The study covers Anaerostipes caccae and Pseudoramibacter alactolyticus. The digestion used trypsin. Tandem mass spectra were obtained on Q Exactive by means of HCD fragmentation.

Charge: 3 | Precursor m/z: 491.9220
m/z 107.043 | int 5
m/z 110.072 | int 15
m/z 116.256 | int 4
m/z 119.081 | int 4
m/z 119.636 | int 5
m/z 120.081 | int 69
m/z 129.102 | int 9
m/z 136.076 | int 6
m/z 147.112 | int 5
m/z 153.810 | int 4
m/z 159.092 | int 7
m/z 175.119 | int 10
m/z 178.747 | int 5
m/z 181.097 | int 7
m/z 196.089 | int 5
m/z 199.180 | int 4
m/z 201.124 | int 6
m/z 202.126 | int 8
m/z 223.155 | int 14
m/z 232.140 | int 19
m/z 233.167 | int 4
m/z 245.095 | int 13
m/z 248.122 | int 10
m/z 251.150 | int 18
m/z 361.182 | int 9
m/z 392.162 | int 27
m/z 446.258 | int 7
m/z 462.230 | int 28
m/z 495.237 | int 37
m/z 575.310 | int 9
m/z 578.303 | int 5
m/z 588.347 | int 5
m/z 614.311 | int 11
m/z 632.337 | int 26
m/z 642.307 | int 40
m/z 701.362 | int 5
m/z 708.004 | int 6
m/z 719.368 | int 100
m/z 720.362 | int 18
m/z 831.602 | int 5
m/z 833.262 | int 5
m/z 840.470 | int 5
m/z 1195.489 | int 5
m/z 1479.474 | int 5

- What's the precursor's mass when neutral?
  By the relation M = (m/z − 1.00728) × 3, M is 1472.744 Da.

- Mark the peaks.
  175.119 y1 +R, 232.140 y2 +G, 361.182 y3 +E, 181.097 y3^2+, 462.230 y4 +T, 575.310 y5 +L, 632.337 y6 +G, 719.368 y7 +S, 251.150 b2 +HL, 495.237 b4 +PM(ox), 248.122 b4^2+, 642.307 b5 +F, 701.362 y7-H2O, 223.155 a2, 614.311 a5, 201.124 internal LS, 245.095 internal PM(ox), 392.162 internal PM(ox)F, 110.072 Imm-H, 120.081 Imm-F

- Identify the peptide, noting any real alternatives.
  HLPM(ox)FLSGLTEGR - confident